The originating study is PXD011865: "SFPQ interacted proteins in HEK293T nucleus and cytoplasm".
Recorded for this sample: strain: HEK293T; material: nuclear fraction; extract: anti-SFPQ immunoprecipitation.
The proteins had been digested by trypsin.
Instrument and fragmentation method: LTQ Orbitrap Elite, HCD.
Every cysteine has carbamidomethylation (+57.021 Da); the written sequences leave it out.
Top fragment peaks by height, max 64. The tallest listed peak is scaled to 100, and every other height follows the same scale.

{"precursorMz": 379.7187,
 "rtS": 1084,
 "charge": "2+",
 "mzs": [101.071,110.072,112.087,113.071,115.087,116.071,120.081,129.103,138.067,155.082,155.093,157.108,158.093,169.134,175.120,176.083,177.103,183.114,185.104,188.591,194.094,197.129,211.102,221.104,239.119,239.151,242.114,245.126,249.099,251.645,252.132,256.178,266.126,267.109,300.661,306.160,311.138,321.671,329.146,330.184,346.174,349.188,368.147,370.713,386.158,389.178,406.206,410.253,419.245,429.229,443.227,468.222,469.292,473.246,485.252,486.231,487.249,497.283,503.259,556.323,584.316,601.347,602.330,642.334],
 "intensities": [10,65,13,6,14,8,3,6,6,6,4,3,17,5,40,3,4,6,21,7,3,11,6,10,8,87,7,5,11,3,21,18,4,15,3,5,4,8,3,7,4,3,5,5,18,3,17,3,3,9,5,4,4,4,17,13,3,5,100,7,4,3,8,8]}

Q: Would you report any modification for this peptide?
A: No, none to report.

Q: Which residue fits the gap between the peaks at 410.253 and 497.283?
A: The interval measures 87.030 and matches serine (S), residue mass 87.032.

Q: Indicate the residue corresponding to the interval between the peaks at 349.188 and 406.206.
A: Peak-to-peak difference 57.018; matches glycine (G), residue mass 57.021.

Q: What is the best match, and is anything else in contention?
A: VRPGSSR - very high

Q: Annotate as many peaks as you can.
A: 503.259: y5, 239.151: b2-NH3, 175.120: y1, 252.132: y5^2, 256.178: b2, 158.093: y1-NH3, 485.252: y5-H2O, 406.206: y4, 112.087: imm. R-NH3, 486.231: y5-NH3, 321.671: y6-NH3^2, 642.334: y6-NH3, 242.114: internal PGS, 556.323: a6, 330.184: y6^2, 155.082: internal PG, 245.126: y2-NH3, 370.713: parent-H2O^2, 497.283: b5, 584.316: b6, 469.292: a5, 389.178: y4-NH3, 157.108: y1-H2O, 349.188: y3, 410.253: b4, 329.146: internal PGSS